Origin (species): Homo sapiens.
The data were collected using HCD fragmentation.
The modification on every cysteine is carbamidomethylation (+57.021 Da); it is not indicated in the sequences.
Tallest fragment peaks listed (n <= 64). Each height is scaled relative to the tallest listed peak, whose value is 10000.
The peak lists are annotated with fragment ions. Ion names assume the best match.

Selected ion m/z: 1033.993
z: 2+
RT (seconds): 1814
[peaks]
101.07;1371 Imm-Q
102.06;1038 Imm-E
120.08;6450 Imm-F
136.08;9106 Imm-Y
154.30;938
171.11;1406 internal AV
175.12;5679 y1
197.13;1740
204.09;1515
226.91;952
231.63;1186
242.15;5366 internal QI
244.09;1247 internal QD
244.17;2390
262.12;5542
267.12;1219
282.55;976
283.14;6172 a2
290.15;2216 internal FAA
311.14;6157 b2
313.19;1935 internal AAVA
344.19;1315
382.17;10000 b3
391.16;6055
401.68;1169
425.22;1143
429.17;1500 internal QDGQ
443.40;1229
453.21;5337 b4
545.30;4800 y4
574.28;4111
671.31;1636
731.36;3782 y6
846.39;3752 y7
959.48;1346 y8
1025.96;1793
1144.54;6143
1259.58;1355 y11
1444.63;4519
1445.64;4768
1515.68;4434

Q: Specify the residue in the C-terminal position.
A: Arginine (R)

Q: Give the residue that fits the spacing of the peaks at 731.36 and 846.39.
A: For a gap of 115.03, the match is aspartate (D), with residue mass 115.03.

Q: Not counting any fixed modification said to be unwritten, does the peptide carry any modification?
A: No, nothing to report.

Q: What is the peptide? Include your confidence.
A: YFAAVAGQDGQIDADELQR - 99%

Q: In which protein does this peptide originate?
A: Sorcin (SRI, P30626), residues 38 to 56.

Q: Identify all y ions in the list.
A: y1, y4, y6, y7, y8 and y11.

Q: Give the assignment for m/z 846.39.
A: For m/z 846.39, the assignment is y7: the last 7 residues (DADELQR), charge 1+.